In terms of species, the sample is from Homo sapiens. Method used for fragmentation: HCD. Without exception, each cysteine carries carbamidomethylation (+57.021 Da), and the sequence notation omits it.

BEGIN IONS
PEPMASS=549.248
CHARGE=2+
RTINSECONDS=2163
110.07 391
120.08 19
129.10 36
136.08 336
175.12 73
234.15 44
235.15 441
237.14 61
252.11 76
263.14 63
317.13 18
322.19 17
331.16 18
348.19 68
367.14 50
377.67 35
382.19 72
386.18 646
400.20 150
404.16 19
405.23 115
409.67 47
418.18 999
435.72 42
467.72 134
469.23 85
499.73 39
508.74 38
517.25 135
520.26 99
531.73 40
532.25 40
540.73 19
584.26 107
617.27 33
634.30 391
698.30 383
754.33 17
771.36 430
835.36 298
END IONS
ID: YVHNDM[Oxidation]FR
Match probability: 99%
Calculated mass: 1096.4760 Da
Share of listed intensity explained: 93%
Bond coverage: 7 of 7
Species: Homo sapiens
Neutral mass: 1096.481 Da
Peaks accounted for:
y1 175.12
y2 322.19
y3 469.23
y4 584.26
y5 698.30
y6 835.36
y6 2+ 418.18
y7 2+ 467.72
b2 263.14
b3 400.20
y3-CH4SO 405.23
y4-CH4SO 520.26
y5-CH4SO 634.30
y6-CH4SO 771.36
y6-CH4SO 2+ 386.18
y6-NH3 2+ 409.67
y7-CH4SO 2+ 435.72
b3-H2O 382.19
a2 235.15
p-CH4SO 2+ 517.25
p-NH3 2+ 540.73
VH internal 237.14
HN internal 252.11
HND internal 367.14
imm H 110.07
imm F 120.08
imm Y 136.08